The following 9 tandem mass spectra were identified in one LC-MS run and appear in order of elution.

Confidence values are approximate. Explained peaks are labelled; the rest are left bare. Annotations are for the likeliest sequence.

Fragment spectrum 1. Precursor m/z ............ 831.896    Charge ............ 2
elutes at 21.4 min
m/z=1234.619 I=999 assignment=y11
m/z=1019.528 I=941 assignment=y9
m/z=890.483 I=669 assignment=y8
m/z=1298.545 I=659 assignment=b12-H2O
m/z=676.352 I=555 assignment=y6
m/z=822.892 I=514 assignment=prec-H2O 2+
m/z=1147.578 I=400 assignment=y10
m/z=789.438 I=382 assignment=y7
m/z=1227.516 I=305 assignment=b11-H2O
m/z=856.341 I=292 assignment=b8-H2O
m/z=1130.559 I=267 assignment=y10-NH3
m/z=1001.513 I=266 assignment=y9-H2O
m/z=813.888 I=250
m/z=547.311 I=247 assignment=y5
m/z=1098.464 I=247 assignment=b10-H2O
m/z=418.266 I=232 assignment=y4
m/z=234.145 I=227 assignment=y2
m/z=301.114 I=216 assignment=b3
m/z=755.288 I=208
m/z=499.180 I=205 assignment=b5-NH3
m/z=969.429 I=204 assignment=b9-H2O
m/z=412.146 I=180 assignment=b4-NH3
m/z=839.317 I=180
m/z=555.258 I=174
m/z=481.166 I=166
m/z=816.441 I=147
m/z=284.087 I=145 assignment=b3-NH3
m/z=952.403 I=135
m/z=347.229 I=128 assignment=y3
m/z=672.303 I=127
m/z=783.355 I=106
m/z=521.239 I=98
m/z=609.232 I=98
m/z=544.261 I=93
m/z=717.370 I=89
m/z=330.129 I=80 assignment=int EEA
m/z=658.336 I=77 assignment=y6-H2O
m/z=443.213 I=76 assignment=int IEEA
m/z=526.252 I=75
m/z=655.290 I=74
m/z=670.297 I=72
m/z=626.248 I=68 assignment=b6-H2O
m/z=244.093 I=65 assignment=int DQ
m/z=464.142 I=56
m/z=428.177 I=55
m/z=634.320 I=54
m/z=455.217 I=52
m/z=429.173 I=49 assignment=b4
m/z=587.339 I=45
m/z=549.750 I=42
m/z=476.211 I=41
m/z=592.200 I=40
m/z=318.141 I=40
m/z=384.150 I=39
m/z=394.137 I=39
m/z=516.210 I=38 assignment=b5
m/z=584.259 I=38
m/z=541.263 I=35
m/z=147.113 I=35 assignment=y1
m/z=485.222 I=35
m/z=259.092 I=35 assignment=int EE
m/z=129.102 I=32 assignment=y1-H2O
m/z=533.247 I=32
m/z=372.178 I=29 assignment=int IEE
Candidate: QGDQSQETIEEAISK (very high, 99%)

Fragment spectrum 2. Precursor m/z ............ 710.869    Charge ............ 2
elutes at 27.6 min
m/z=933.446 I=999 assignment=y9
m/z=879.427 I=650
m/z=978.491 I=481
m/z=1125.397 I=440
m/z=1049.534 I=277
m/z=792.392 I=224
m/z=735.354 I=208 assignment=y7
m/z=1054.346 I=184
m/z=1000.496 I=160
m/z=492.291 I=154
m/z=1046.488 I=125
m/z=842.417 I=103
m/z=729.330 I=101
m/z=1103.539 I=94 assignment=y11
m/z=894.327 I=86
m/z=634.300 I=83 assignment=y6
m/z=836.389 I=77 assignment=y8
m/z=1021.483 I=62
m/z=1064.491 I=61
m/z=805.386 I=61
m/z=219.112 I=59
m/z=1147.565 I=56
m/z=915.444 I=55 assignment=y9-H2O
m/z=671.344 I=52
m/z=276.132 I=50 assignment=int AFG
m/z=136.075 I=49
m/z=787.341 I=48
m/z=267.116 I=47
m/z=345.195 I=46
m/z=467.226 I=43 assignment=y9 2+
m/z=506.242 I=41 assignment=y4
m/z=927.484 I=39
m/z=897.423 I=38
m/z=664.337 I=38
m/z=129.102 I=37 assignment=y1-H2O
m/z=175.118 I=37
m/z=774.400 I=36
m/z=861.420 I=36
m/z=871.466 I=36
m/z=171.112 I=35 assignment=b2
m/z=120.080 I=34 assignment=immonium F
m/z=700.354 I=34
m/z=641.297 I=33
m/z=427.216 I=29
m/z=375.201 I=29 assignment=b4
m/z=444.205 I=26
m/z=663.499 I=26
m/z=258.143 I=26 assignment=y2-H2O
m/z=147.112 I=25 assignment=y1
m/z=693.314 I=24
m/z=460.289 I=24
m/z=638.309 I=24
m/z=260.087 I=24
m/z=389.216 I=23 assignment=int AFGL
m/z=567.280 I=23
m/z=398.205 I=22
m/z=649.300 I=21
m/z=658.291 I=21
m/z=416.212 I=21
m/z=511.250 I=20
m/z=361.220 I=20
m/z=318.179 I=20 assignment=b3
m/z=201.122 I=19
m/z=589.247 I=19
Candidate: VAFGLPTTGATEEK (very high, 99%)

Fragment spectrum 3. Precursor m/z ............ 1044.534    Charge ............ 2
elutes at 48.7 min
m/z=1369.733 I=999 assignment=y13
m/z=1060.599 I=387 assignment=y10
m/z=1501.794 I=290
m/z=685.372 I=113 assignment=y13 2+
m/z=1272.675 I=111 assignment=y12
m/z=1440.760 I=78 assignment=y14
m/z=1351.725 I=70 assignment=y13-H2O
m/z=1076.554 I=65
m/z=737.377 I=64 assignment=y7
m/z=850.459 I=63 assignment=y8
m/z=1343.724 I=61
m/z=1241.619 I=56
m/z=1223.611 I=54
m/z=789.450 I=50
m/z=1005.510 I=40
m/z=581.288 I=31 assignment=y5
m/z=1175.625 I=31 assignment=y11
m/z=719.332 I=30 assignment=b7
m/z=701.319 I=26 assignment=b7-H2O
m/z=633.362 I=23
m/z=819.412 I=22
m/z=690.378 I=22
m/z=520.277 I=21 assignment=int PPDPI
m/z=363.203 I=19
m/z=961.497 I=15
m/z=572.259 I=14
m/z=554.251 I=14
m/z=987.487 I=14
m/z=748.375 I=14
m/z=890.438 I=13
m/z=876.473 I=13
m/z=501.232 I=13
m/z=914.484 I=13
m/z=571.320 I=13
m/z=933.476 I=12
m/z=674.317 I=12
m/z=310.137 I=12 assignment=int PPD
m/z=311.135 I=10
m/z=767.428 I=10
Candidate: FSGVEQAPPDPILGVSEAFK (high, 90%)

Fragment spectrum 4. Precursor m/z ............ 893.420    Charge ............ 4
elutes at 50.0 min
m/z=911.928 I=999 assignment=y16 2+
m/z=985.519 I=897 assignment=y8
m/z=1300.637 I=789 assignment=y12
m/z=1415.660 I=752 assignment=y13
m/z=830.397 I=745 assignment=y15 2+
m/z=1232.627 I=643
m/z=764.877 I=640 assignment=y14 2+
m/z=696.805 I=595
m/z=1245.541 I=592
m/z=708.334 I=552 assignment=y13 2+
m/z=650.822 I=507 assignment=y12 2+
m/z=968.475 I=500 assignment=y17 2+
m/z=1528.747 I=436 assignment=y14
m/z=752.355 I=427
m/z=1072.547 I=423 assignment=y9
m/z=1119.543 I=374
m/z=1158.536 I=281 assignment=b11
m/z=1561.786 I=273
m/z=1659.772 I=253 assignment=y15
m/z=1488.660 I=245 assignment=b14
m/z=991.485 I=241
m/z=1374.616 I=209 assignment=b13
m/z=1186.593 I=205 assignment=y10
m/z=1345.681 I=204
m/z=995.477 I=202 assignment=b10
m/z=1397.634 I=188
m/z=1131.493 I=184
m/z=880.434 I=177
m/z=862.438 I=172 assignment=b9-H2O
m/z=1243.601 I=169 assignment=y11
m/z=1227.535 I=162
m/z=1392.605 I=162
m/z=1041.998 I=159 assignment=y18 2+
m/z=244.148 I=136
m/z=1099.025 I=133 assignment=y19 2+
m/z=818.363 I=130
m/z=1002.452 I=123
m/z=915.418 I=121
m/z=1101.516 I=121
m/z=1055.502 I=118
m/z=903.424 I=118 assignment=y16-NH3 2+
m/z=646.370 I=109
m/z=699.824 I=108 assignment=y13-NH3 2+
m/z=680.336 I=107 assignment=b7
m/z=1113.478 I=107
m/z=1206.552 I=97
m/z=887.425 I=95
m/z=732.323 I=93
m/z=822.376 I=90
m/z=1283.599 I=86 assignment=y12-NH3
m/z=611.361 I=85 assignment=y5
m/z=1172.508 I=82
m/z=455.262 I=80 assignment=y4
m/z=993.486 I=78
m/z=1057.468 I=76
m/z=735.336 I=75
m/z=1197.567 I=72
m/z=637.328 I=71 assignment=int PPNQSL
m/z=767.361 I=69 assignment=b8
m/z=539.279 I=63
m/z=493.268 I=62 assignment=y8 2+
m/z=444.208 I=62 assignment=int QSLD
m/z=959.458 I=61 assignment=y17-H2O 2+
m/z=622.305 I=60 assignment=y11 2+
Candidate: TAAPPNQSLDYSENFLYMLDGGNSPNYRPNPK (very high, 99%)

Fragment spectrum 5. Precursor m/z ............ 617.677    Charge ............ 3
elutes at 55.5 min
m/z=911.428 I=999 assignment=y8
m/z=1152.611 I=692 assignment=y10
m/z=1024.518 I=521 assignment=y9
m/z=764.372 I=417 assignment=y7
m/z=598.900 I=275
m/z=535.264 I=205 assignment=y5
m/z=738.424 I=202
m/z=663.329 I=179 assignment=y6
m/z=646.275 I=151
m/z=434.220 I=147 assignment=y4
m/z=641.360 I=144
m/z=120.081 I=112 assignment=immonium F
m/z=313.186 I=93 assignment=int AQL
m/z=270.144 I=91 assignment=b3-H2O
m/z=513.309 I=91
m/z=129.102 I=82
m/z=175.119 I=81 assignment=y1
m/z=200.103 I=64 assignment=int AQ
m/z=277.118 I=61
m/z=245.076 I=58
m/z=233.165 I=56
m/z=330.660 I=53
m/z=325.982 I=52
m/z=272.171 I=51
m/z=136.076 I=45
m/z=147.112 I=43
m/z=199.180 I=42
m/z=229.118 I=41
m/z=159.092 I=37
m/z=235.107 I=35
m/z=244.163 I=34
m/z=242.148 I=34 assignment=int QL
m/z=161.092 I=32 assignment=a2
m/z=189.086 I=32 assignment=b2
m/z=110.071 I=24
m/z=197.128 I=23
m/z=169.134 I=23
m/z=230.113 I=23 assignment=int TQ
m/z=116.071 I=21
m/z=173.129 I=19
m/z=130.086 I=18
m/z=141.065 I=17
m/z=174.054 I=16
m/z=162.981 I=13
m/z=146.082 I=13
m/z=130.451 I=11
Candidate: STVAQLVKLFTQTGAMR (very high, 99%)

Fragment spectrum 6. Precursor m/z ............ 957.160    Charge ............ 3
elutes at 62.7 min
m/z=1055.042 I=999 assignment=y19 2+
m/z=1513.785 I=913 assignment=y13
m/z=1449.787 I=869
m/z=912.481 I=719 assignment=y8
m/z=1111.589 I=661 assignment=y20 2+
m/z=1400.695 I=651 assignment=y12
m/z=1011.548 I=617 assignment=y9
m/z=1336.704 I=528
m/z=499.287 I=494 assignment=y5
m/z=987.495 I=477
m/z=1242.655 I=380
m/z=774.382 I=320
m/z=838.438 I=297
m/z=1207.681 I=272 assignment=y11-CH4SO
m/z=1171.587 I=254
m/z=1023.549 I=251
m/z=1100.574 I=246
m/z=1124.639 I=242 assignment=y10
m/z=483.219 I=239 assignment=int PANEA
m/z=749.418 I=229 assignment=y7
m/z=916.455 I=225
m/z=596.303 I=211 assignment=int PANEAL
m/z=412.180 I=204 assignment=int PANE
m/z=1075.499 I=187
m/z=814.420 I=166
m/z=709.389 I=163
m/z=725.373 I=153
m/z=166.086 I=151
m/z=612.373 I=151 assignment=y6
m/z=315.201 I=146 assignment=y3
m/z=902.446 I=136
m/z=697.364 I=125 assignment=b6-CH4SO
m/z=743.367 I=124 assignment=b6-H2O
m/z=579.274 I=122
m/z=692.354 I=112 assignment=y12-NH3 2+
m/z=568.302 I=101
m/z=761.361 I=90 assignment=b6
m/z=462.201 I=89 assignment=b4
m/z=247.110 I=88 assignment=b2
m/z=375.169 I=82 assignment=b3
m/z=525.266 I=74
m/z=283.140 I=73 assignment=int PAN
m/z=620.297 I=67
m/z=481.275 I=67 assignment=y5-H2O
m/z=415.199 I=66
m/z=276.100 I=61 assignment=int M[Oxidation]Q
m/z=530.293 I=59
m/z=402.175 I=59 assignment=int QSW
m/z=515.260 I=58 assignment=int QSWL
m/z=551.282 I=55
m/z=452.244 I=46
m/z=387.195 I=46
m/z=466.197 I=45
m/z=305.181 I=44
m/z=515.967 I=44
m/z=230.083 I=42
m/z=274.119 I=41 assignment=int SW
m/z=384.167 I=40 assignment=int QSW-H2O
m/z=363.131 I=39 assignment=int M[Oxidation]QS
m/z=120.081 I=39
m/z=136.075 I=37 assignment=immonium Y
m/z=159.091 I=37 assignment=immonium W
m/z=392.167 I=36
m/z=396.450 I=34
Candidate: VM[Oxidation]QSWLPANEALLEM[Oxidation]IVYHLPSPAK (very high, 99%)

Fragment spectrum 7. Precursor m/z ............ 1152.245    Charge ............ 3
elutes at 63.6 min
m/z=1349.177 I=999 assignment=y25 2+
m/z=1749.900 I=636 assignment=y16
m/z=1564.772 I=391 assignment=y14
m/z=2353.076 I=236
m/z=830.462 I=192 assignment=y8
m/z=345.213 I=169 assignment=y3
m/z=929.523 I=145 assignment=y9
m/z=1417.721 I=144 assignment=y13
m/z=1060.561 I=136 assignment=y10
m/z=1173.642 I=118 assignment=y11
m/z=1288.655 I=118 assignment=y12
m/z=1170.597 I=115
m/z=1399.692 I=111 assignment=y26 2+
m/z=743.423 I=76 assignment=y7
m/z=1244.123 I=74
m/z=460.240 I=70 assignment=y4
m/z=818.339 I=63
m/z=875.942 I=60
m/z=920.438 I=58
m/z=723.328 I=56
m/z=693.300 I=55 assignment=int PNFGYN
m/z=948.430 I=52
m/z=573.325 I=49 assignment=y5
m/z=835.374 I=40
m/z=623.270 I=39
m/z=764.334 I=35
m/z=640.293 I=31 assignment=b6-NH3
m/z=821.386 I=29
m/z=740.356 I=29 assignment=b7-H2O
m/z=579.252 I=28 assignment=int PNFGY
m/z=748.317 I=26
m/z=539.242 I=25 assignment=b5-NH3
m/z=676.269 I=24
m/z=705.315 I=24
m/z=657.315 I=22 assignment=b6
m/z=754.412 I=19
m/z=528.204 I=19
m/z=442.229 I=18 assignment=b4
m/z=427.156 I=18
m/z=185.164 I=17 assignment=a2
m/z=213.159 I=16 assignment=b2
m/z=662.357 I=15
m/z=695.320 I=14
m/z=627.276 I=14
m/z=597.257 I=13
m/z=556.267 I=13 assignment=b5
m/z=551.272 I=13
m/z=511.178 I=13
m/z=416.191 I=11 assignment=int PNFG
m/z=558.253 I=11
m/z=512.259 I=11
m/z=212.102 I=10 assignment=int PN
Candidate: VLDNNTTPNFGYNAAIGKFEDLMVSGIIDPTK (very high, 99%)

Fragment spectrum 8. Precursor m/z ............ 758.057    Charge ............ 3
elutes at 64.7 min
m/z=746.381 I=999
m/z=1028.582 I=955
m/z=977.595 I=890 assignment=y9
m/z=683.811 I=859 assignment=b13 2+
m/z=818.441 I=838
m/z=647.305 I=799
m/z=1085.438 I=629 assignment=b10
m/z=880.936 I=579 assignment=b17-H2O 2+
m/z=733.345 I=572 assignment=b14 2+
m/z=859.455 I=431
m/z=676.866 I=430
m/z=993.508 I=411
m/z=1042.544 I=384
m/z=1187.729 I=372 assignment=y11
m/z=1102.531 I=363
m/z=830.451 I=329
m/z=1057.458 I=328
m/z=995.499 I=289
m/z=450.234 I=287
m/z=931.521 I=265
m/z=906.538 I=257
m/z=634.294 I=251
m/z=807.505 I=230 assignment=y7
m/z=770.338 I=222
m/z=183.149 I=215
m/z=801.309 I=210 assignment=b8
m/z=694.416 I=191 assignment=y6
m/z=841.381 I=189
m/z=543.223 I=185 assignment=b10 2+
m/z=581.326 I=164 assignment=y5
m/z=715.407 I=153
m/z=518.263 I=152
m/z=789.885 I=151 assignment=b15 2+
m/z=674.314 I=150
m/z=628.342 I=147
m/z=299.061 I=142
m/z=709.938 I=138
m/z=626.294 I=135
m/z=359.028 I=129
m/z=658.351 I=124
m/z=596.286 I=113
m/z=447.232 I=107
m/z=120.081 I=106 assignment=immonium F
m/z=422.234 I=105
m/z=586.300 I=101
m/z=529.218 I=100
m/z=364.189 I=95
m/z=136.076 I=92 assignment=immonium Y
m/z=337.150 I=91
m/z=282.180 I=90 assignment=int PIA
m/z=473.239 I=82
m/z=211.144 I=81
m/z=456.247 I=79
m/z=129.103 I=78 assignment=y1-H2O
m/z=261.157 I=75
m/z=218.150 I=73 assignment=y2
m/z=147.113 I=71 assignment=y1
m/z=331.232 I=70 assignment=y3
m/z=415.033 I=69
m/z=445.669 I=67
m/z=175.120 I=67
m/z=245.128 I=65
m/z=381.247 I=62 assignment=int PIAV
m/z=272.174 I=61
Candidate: DGESAFHGFHPIAVLLSYLAK (high, 90%)

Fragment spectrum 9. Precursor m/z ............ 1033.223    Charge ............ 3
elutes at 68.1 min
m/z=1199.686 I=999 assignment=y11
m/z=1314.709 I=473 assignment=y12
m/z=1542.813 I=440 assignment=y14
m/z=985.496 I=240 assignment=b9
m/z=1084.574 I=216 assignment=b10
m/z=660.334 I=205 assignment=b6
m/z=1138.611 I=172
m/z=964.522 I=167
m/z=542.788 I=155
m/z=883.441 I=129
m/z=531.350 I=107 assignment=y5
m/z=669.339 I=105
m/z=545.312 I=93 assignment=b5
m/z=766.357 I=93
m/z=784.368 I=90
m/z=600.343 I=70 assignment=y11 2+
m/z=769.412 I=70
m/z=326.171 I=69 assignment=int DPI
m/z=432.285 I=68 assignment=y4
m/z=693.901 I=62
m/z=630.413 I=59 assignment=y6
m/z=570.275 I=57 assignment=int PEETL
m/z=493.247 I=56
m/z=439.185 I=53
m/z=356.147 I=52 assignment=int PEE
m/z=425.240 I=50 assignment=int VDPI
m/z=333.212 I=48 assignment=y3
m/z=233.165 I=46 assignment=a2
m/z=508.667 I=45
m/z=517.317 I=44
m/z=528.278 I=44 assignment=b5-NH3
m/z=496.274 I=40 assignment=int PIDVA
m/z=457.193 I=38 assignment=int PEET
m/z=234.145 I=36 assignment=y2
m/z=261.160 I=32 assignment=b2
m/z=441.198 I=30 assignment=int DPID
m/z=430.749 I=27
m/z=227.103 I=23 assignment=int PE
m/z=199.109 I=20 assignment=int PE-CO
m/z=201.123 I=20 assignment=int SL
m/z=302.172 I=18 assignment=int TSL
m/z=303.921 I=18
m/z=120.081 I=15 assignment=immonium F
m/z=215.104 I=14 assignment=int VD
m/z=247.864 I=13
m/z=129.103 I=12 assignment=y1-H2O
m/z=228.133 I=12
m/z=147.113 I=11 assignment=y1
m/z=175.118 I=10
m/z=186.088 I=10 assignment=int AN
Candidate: FLANVDPIDVATSLVDLDPEETLVVVVSK (very high, 99%)

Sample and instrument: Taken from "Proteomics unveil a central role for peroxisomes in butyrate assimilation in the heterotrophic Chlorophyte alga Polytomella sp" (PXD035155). The sample is from Polytomella sp. SAG 198.80. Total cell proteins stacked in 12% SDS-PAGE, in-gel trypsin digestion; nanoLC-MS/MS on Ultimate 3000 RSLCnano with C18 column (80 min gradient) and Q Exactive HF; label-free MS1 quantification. Sample conditions: strain: SAG 198.80; material: cells; medium: HBP medium with butyrate (1 gC/L); time: exponential growth phase. The digesting enzyme was trypsin. Spectra were acquired on Q Exactive HF.